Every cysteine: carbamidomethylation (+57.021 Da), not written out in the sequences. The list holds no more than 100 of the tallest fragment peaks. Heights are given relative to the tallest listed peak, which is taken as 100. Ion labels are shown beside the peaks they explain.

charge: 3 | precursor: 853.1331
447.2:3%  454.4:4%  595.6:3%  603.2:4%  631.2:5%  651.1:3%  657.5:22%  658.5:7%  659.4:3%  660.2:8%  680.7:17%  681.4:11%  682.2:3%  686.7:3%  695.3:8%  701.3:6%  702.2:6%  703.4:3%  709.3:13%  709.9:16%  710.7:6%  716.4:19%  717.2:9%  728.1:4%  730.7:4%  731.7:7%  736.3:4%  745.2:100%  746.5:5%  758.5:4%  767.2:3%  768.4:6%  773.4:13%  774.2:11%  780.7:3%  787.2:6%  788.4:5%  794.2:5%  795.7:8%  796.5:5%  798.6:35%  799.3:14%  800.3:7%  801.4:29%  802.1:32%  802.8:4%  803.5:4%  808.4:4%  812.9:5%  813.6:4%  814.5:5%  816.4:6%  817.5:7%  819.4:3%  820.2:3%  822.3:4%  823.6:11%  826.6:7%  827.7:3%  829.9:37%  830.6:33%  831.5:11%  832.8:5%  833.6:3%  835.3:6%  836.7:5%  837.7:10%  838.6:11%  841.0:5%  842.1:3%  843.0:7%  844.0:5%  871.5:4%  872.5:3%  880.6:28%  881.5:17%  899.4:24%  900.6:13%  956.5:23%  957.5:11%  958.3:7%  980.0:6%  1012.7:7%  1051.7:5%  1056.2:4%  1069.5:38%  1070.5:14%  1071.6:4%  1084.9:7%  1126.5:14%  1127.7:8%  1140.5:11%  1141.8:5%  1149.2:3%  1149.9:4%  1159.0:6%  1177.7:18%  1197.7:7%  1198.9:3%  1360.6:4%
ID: none found
Measured neutral mass: 2556.377 Da

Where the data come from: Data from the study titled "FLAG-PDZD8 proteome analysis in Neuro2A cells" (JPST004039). The origin of the sample is Mus musculus. The sample: strain: Neuro2A; material: cells; extract: anti-FLAG immunoprecipitate. Protein cleavage by trypsin. Acquisition was done on LTQ Orbitrap. Expect fragment mass errors of up to 0.5 m/z.